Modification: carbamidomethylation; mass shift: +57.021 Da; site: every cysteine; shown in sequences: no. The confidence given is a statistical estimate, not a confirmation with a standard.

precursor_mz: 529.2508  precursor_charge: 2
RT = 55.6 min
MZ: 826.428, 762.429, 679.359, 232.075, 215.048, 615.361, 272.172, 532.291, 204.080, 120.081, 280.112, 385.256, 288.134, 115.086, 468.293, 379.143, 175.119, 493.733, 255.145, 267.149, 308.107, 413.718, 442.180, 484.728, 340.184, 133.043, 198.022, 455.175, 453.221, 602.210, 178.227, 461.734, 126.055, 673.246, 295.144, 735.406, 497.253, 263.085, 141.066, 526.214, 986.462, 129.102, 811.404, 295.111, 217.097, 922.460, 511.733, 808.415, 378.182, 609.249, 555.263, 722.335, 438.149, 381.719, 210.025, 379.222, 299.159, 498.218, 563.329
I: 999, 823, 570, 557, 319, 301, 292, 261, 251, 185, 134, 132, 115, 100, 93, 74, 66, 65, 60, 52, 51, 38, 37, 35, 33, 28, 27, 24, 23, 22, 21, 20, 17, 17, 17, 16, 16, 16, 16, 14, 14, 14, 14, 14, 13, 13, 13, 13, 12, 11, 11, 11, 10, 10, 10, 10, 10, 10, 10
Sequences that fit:
1. ACFFM[Oxidation]IPR	99%
Molecular formula: C48H72N12O11S2
Calculated mass: 1056.4885 Da
Intensity explained: 86%
Bonds covered: 7 of 7
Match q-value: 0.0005
Neutral mass: 1056.487 Da
Fragment matches:
Imm-F 120.081
Imm-C(cam) 133.043
y_1 175.119
a_2 204.080
b_2 232.075
y_2-NH3 255.145
int FF-CO 267.149
y_2 272.172
int CF-CO 280.112
int FM[Oxidation] 295.111
int FF 295.144
int CF 308.107
y_5(2+) 340.184
b_3 379.143
y_6-CH4SO(2+) 381.719
y_3 385.256
y_6(2+) 413.718
int FFM[Oxidation] 442.180
int CFF 455.175
y_7-CH4SO(2+) 461.734
y_4-CH4SO 468.293
y_7(2+) 493.733
parent-CH4SO(2+) 497.253
a_4 498.218
b_4 526.214
y_4 532.291
int FFM[Oxidation]I 555.263
int CFFM[Oxidation] 602.210
b_5-CH4SO 609.249
y_5-CH4SO 615.361
b_5 673.246
y_5 679.359
b_6-CH4SO 722.335
y_6-CH4SO 762.429
y_6 826.428
y_7-CH4SO 922.460
y_7 986.462

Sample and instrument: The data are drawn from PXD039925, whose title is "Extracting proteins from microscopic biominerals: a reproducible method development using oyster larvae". The origin of the sample is Magallana hongkongensis. Method development for extracting proteins from microscopic biominerals, using the larval shells of the Hong Kong oyster. Shell proteins were extracted and analysed by bottom-up proteomics to establish a reproducible workflow. Experimental condition: material: larval shell; time: larva. Proteolysis: trypsin. Spectra were recorded on Orbitrap Fusion Lumos using HCD fragmentation.